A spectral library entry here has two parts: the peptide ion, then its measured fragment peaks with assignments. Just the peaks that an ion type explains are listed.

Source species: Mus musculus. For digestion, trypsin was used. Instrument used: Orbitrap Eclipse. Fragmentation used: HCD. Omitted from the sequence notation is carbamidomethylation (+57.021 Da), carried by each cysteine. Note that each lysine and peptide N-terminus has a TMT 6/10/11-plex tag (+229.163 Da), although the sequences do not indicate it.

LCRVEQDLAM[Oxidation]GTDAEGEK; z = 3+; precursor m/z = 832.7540
(230.170) 100.0 whole tag
(315.259) 5.2 a1
(330.196) 5.9 b3++
(343.254) 9.9 b1
(376.275) 41.0 y1
(444.252) 7.7 b5++
(487.307) 4.7 y2-H2O
(503.284) 5.5 b2
(505.318) 8.4 y2
(508.281) 4.5 b6++
(562.339) 33.3 y3
(565.794) 72.6 b7++
(622.337) 8.8 b8++
(642.359) 10.7 b3-NH3
(657.855) 12.7 b9++
(691.381) 11.7 y4
(741.426) 8.4 b4-NH3
(762.418) 19.4 y5
(870.468) 9.1 b5-NH3
(877.445) 11.6 y6
(887.493) 5.0 b5
(1035.512) 9.2 y8
(1113.553) 15.0 b7-NH3
(1118.545) 4.8 y9-CH4SO
(1130.579) 22.7 b7
(1286.702) 5.9 a9
(1287.705) 7.8 a9 13C
(1314.699) 5.3 b9
Match confidence: 99%

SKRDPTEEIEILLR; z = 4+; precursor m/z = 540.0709
(158.092) 16.2 y1-NH3
(175.119) 99.7 y1
(199.180) 14.7 int. IL-CO
(215.139) 18.7 int. EI-CO
(227.175) 11.9 int. IL
(230.170) 59.2 whole tag
(243.134) 22.2 int. EI
(271.176) 27.6 y2-NH3
(277.525) 11.3 b3+++
(288.203) 26.4 y2
(315.867) 74.9 b4+++
(356.217) 10.3 int. IEI
(381.900) 9.4 b6+++
(384.260) 14.6 y3-NH3
(401.287) 48.6 y3
(424.915) 38.0 b7+++
(464.784) 100.0 b4-NH3++
(467.929) 76.3 b8+++
(473.297) 42.4 b4++
(505.623) 23.4 b9+++
(514.370) 78.1 y4
(535.820) 12.2 prec-NH3++++
(548.638) 56.7 b10+++
(563.834) 22.2 b6-NH3++
(625.402) 17.6 y5-H2O
(628.355) 31.7 b7-NH3++
(636.869) 28.0 b7++
(643.413) 84.2 y5
(692.877) 29.4 b8-NH3++
(701.389) 73.3 b8++
(756.496) 39.1 y6
(757.933) 13.0 b9++
(813.943) 9.5 b10-NH3++
(822.452) 78.4 b10++
(878.994) 12.7 b11++
(885.538) 23.4 y7
(1014.580) 10.5 y8
(1212.680) 41.5 y10
Match confidence: 99%